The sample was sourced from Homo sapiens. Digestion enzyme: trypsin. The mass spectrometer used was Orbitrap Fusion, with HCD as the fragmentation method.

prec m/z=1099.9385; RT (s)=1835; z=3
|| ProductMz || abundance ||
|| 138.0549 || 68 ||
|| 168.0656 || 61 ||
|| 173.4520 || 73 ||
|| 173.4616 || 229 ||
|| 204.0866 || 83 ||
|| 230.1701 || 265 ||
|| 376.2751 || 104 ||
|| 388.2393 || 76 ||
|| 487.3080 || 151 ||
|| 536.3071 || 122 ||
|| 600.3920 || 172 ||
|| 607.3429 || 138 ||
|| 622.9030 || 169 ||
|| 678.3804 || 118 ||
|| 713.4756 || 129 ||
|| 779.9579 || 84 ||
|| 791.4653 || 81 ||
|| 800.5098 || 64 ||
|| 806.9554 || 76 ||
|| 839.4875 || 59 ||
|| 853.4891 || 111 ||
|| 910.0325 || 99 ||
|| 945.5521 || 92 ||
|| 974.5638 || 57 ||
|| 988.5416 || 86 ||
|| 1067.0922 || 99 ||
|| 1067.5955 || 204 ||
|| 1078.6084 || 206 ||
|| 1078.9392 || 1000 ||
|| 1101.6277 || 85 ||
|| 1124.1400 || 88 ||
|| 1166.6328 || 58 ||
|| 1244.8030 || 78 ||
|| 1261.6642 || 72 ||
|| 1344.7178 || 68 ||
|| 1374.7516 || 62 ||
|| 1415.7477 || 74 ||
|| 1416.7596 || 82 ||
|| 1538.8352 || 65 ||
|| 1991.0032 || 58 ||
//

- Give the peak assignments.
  {"y(1)": 376.2751, "y(2)": 536.3071, "y(3)": 607.3429, "y(4)": 678.3804, "y(5)": 791.4653, "b(2)": 388.2393, "b(3)": 487.3080, "b(4)": 600.3920, "b(5)": 713.4756, "b(6)": 800.5098, "b(8)": 1244.8030, "b(8)²⁺": 622.9030, "b(11)²⁺": 779.9579, "b(12)²⁺": 853.4891, "b(13)²⁺": 910.0325, "b(14)²⁺": 945.5521, "b(17)²⁺": 1067.0922, "y(7)-CH4SO": 988.5416, "y(8)-CH4SO": 1101.6277, "y(11)-CH4SO": 1344.7178, "y(12)-CH4SO": 1415.7477, "parent-CH4SO³⁺": 1078.6084, "tag ion": 230.1701, "b(17)²⁺ M+1": 1067.5955, "y(12)-CH4SO M+1": 1416.7596}

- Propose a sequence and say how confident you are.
  [TMT6plex]-SAVLISSK[TMT6plex]PGC[Carbamidomethyl]FIAGADINM[Oxidation]LAAC[Carbamidomethyl]K[TMT6plex]
Confidence in the match: 0.99
Other possibilities: none close

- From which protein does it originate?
  Trifunctional enzyme subunit alpha, mitochondrial (HADHA, P40939), residues 87 to 111.

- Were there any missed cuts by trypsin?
  None present.

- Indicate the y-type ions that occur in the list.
  y1, y2, y3, y4 and y5.